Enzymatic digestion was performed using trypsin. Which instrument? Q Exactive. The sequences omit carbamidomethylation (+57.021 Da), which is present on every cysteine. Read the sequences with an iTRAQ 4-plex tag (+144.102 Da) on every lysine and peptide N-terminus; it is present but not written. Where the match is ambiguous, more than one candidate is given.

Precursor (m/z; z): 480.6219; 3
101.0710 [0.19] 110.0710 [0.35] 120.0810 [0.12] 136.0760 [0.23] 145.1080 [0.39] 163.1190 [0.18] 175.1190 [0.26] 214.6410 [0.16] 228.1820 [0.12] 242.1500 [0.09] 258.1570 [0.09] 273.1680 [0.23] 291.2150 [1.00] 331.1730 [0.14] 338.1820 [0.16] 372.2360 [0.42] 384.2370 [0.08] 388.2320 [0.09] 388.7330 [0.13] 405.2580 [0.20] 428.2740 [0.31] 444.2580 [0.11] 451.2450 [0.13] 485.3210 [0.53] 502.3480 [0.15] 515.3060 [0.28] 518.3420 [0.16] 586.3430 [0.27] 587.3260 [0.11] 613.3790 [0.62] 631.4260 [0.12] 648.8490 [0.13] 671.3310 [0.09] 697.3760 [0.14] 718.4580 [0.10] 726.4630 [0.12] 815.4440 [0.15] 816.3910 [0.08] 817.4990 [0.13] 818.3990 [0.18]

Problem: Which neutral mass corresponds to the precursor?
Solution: It comes to 1438.844 Da, via (m/z − 1.00728) × 3.

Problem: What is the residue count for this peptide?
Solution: 10 residues long.

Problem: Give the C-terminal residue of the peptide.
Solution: Lysine, i.e. K.

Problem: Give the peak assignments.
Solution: 291.22 y1+ +K | 428.27 y2+ +H | 214.64 y2++ | 515.31 y3+ +S | 258.16 y3++ | 586.34 y4+ +A | 273.17 b1+ +Q | 372.24 b2+ +V | 485.32 b3+ +L | 613.38 b4+ +Q | 726.46 b5+ +L | 697.38 y5-NH3+ | 242.15 internal LQ | 101.07 imm(Q) | 110.07 imm(H) | 145.11 tag ion

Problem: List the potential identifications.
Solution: QVLQLQASHK
Estimated confidence: 99%
Also possible: -

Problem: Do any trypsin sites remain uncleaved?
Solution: The peptide contains none.

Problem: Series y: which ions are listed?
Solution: y1, y2, y3 and y4.